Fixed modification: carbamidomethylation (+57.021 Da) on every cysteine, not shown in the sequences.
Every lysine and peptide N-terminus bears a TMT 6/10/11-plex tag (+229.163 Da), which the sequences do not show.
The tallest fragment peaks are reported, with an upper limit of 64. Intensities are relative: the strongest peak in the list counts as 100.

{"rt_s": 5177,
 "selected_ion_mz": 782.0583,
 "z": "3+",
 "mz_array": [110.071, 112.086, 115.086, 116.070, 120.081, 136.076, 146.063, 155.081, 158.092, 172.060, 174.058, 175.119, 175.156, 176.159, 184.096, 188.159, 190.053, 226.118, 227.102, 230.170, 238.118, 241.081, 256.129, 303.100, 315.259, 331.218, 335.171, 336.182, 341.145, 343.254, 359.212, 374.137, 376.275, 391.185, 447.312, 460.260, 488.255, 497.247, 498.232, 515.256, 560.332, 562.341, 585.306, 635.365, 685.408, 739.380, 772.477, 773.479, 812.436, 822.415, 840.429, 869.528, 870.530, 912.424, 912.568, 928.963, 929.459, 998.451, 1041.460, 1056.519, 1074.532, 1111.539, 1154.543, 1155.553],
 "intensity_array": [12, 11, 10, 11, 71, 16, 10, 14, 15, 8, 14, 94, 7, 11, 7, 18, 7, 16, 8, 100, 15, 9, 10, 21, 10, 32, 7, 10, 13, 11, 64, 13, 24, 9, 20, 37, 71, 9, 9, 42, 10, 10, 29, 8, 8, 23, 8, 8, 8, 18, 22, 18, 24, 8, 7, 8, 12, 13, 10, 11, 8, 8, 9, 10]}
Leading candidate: EEPPGTFSVIEEERPQDR
Reliability: near certain
Runners-up: none close
Chemical formula: C98[13C]4H159N26[15N]O36 | Theoretical neutral mass: 2343.1546 Da | Precursor mass error: -0.6 ppm | Matched intensity: 68% | Cleavages seen: 9 of 17 | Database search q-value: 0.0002 | Species: Homo sapiens | Measured neutral mass: 2343.153 Da | Stretches of unproven order: P4-G5, F7-S8, V9-E13, P15-D17
Peak identities:
y1+: 175.119
y4+: 515.256
y5++: 336.182
y16++: 928.963
b1+: 359.212
b2+: 488.255
b3+: 585.306
b5+: 739.380
b6+: 840.429
b8+: 1074.532
y1-NH3+: 158.092
y4-H2O+: 497.247
y4-NH3+: 498.232
y7-NH3+: 912.424
y8-NH3+: 1041.460
y9-NH3+: 1154.543
b6-H2O+: 822.415
b8-H2O+: 1056.519
a1+: 331.218
a2+: 460.260
a6+: 812.436
internal PG: 155.081
internal PQ: 226.118
internal EP: 227.102
internal PGT-H2O: 238.118
internal PGT: 256.129
internal PQD: 341.145
imm(R-NH3): 112.086
imm(F): 120.081
whole tag: 230.170
y16++ iso1: 929.459
y9-NH3+ iso1: 1155.553

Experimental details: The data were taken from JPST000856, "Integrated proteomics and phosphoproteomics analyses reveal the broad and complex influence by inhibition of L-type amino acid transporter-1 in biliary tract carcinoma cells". Sample species: Homo sapiens. Recorded for this sample: strain: KKU-213; material: biliary tract cancer cells; extract: whole proteome. Cleavage enzyme: trypsin. The measurements were made on Q Exactive.